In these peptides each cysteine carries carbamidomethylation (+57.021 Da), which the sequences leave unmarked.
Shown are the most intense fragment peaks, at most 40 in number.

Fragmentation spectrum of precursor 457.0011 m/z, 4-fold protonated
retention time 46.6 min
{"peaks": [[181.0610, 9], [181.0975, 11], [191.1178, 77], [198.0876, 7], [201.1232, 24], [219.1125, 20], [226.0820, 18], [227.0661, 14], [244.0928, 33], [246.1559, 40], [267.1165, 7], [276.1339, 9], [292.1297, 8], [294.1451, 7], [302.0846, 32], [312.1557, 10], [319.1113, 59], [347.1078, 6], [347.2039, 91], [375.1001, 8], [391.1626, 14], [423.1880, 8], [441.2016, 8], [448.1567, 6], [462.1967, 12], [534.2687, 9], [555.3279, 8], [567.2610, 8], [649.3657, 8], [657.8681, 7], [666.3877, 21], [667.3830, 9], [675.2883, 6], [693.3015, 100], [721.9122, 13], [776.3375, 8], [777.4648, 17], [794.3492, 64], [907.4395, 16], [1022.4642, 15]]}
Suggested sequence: AMYQLGLRDPYRLTK
ID confidence: 60%
Neutral mass: 1823.975 Da
Fragment ions:
666.39  y11^2+
777.46  y6
721.91  y12-NH3^2+
657.87  y11-NH3^2+

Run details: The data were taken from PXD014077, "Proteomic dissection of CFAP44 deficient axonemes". Sample origin: Leishmania mexicana MHOM/GT/2001/U1103. Sample conditions: strain: MHOM/GT/2001/U1103 Cas9 T7; material: flagellar skeletons (axonemes) of promastigotes; genotype: parental (Cas9 T7); extract: detergent- and salt-insoluble flagellar skeleton fraction. Digest: trypsin. Tandem mass spectra were obtained on Q Exactive by means of HCD fragmentation.